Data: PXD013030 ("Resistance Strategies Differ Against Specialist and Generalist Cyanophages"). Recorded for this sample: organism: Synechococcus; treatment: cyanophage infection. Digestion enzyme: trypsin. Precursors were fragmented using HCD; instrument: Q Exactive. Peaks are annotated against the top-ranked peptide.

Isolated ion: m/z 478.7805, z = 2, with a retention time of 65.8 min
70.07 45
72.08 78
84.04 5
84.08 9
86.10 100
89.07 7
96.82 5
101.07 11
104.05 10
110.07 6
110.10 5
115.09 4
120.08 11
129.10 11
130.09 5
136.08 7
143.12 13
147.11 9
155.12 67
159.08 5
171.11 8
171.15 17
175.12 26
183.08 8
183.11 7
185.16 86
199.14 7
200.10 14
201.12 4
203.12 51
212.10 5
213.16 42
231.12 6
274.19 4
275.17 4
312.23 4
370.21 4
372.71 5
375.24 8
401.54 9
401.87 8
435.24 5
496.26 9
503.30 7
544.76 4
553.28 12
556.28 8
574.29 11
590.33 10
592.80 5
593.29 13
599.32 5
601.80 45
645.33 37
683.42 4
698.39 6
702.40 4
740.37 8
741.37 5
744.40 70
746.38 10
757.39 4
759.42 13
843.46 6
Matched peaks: 175.12 -> y1, 574.29 -> y5, 645.33 -> y6, 744.40 -> y7, 372.71 -> y7(2+), 843.46 -> y8, 213.16 -> b2, 312.23 -> b3, 556.28 -> y5-H2O, 185.16 -> a2, 143.12 -> int VA-CO, 171.11 -> int VA, 171.15 -> int VV-CO, 199.14 -> int VV, 200.10 -> int QA, 72.08 -> immonium V, 84.04 -> immonium Q-NH3, 86.10 -> immonium L/I, 101.07 -> immonium Q
Top hit: IVVAT(fo)QAAR (probable)
Modified residues: formylation on T5 | Chemical formula: C41H73N13O13 | Monoisotopic mass: 955.5451 Da | Mass error: +1.4 ppm | Matched intensity: 53% | Cleavages seen: 5 of 8 | Measured neutral mass: 955.546 Da